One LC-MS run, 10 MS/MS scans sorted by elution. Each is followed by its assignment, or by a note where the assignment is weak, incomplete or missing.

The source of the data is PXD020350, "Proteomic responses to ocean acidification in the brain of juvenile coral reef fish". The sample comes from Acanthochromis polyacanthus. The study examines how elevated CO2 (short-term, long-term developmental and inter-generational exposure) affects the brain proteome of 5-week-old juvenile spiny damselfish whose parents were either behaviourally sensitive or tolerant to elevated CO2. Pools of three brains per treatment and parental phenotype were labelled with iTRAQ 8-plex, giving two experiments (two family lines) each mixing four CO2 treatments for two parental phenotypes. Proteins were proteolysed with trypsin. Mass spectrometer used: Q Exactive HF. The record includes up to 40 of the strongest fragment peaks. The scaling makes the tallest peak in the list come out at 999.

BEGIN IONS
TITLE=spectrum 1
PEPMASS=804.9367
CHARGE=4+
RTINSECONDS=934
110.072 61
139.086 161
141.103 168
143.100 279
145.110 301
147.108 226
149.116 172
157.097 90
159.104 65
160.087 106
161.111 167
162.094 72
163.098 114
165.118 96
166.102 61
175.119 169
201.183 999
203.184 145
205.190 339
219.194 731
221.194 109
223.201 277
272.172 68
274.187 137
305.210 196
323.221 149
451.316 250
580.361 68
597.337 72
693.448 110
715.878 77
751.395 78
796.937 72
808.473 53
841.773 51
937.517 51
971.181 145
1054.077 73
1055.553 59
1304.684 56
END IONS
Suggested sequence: [iTRAQ8plex]-SSARPTSPSPSAASEEK[iTRAQ8plex]EDLEK[iTRAQ8plex] selected as M+1
Match probability: 90%
Other possibilities: n/a
Interpreted peaks: 305.210 is whole tag, 451.316 is y(1), 580.361 is y(2), 693.448 is y(3), 715.878 is b(12)(2+), 751.395 is b(13)(2+), 808.473 is y(4), 841.773 is b(19)(3+), 937.517 is y(5), 1055.553 is y(14)-H2O(2+)

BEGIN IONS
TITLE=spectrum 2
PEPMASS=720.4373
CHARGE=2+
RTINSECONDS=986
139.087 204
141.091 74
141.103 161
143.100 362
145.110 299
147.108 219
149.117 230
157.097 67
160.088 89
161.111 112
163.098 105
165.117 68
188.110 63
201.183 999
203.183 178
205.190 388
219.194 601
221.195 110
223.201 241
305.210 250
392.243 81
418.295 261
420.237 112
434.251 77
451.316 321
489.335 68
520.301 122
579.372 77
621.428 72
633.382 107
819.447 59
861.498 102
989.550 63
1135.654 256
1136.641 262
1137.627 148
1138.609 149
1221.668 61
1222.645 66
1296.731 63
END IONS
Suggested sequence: [iTRAQ8plex]-IAQSN[Deamidated]GIK[iTRAQ8plex]
Match probability: 60%
Other possibilities: n/a
Interpreted peaks: 305.210 is whole tag, 418.295 is b(1), 451.316 is y(1), 489.335 is b(2), 819.447 is b(5), 989.550 is b(7)

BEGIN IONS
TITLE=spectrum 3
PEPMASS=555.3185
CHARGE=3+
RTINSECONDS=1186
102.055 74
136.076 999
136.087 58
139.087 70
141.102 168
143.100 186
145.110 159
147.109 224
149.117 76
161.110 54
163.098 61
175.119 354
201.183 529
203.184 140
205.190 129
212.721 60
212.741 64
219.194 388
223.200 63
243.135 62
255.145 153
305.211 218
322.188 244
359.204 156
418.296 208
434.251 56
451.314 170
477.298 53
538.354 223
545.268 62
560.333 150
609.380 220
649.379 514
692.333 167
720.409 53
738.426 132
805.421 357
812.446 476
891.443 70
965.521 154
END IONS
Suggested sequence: [iTRAQ8plex]-TATAYIEASK[iTRAQ8plex] selected as M+1
Match probability: 99%
Other possibilities: n/a
Protein: ATP synthase subunit d, mitochondrial (A0A3Q1G8K0)
Interpreted peaks: 102.055 is immonium E, 136.076 is immonium Y, 305.211 is whole tag, 451.314 is y(1), 477.298 is b(2), 538.354 is y(2), 560.333 is b(3)-H2O, 609.380 is y(3), 649.379 is b(4), 720.409 is y(4)-H2O, 738.426 is y(4), 812.446 is b(5)

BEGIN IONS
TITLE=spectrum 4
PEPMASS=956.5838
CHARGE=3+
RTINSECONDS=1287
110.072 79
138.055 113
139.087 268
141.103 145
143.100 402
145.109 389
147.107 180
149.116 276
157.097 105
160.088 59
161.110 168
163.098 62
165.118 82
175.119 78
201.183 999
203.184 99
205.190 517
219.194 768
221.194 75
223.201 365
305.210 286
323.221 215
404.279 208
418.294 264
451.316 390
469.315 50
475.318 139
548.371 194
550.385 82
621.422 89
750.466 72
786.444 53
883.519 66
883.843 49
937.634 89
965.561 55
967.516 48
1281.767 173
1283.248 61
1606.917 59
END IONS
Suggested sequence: [iTRAQ8plex]-LSK[iTRAQ8plex]PASYSEIK[iTRAQ8plex]EAVK[iTRAQ8plex] selected as M+1
Match probability: 90%
Other possibilities: n/a
Interpreted peaks: 305.210 is whole tag, 418.294 is b(1), 451.316 is y(1), 469.315 is b(3)(2+), 550.385 is y(2), 621.422 is y(3), 750.466 is y(4), 786.444 is b(9)(2+), 937.634 is b(3), 965.561 is y(12)(2+)

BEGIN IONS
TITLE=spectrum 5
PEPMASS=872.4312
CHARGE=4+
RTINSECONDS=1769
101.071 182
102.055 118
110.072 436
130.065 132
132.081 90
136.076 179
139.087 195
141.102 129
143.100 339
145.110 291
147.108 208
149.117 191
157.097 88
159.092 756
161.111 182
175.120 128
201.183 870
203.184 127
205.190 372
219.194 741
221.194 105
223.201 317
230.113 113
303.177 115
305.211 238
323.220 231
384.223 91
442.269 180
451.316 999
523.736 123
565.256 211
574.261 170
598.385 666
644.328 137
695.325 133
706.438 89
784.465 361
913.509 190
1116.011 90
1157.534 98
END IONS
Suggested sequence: [iTRAQ8plex]-HSDGSEETLELNHSFNETQIEWFK[iTRAQ8plex] selected as M+1
Match probability: 85%
Other possibilities: n/a
Protein: Aconitate hydratase, mitochondrial (A0A3Q1FFW7)
Interpreted peaks: 101.071 is immonium Q, 102.055 is immonium E, 110.072 is immonium H, 159.092 is immonium W, 230.113 is internal TQ, 305.211 is whole tag, 384.223 is y(3)-NH3(2+), 442.269 is b(1), 451.316 is y(1), 523.736 is b(7)(2+), 565.256 is b(8)-H2O(2+), 574.261 is b(8)(2+), 598.385 is y(2), 644.328 is b(3), 695.325 is b(10)(2+), 784.465 is y(3), 913.509 is y(4), 1116.011 is b(17)(2+), 1157.534 is b(18)-H2O(2+)

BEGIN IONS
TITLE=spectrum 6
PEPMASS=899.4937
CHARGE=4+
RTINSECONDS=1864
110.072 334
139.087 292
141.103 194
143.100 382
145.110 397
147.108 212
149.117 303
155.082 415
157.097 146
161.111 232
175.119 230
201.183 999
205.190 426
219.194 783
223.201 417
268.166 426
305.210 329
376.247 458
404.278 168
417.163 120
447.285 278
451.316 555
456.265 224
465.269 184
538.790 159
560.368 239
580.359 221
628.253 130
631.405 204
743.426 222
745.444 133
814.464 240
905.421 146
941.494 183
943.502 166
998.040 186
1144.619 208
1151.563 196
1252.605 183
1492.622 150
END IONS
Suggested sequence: [iTRAQ8plex]-AALAGGTTM[Oxidation]VIGHVLPERNESLLEAYEK[iTRAQ8plex] selected as M+1
Match probability: 90%
Other possibilities: n/a
Interpreted peaks: 110.072 is immonium H, 305.210 is whole tag, 376.247 is b(1), 447.285 is b(2), 451.316 is y(1), 560.368 is b(3), 580.359 is y(2), 631.405 is b(4), 743.426 is y(3), 745.444 is b(6), 814.464 is y(4), 941.494 is y(13)(2+), 943.502 is y(5), 998.040 is y(14)(2+), 1144.619 is y(17)(2+)

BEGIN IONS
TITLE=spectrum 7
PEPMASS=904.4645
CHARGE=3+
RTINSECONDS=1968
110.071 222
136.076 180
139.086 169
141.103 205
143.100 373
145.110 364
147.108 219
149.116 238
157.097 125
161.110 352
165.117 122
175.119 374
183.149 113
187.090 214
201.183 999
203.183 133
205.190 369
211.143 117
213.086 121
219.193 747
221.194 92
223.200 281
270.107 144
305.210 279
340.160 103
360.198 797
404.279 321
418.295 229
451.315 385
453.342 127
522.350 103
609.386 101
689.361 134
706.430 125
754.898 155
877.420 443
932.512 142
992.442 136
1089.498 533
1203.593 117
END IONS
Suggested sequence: [iTRAQ8plex]-VVYRLEEEEGLPDGMTLDAGGR selected as M+1
Match probability: 90%
Other possibilities: n/a
Interpreted peaks: 136.076 is immonium Y, 175.119 is y(1), 270.107 is internal PDG, 305.210 is whole tag, 360.198 is y(4), 404.279 is b(1), 689.361 is y(7), 754.898 is b(10)(2+), 877.420 is y(9), 992.442 is y(10), 1089.498 is y(11)

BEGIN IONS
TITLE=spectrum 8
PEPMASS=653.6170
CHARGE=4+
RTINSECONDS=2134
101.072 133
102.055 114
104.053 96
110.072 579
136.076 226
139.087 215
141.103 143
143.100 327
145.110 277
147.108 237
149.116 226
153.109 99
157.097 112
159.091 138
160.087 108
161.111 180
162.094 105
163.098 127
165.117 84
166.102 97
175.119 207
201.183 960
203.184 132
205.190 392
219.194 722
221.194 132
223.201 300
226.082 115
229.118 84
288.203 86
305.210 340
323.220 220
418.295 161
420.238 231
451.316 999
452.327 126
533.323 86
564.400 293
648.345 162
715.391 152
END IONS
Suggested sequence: [iTRAQ8plex]-DLDSFK[iTRAQ8plex]DFVENQLK[iTRAQ8plex] selected as M+1
Match probability: 60%
Other possibilities: [iTRAQ8plex]-DLDSFK[iTRAQ8plex]DFVEN[Deamidated]QLK[iTRAQ8plex] (prob. 20%); [iTRAQ8plex]-DLDSFK[iTRAQ8plex]DFVENQ[Deamidated]LK[iTRAQ8plex] (prob. 5%)
The 1 Da shift has two readings: isotope or deamidation.
Protein: Thioredoxin domain-containing protein 5 (A0A3Q1GEK1)
Interpreted peaks, taking the likeliest candidate: 101.072 is immonium Q, 102.055 is immonium E, 305.210 is whole tag, 420.238 is b(1), 451.316 is y(1), 533.323 is b(2), 564.400 is y(2), 648.345 is b(3), 715.391 is b(7)(2+)

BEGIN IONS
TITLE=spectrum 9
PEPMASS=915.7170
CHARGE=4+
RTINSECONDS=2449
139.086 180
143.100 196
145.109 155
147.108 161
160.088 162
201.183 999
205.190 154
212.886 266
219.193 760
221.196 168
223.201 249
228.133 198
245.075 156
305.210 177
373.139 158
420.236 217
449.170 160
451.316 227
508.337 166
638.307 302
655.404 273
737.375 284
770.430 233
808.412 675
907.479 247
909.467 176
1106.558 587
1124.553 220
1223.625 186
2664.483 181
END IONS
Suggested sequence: [iTRAQ8plex]-DM[Oxidation]AVATGGTVFGDEALGVALEDIQAHDFGK[iTRAQ8plex] selected as M+1
Match probability: 85%
Other possibilities: n/a
Interpreted peaks: 228.133 is internal GVA, 245.075 is internal DE, 305.210 is whole tag, 420.236 is b(1), 451.316 is y(1), 508.337 is y(2), 638.307 is b(3), 655.404 is y(3), 737.375 is b(4), 770.430 is y(4), 808.412 is b(5), 907.479 is y(5), 909.467 is b(6), 1124.553 is b(9), 1223.625 is b(10)

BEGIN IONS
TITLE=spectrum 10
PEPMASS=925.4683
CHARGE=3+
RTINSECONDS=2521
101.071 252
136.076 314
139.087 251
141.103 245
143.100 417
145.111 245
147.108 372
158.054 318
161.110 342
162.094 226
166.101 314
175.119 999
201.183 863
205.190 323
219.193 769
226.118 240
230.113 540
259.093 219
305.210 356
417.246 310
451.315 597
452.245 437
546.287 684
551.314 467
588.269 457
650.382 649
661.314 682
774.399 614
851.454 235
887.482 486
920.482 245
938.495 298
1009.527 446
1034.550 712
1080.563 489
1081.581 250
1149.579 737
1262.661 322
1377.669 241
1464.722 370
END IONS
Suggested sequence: [iTRAQ8plex]-M[Oxidation]VVSNSAATQSDIDFLIDEIER selected as M+1
Match probability: 98%
Other possibilities: n/a
Interpreted peaks: 101.071 is immonium Q, 175.119 is y(1), 230.113 is internal TQ, 305.210 is whole tag, 417.246 is y(3), 452.245 is b(1), 546.287 is y(4), 551.314 is b(2), 650.382 is b(3), 661.314 is y(5), 774.399 is y(6), 851.454 is b(5), 887.482 is y(7), 920.482 is b(6)-H2O, 938.495 is b(6), 1009.527 is b(7), 1034.550 is y(8), 1080.563 is b(8), 1149.579 is y(9), 1262.661 is y(10), 1464.722 is y(12)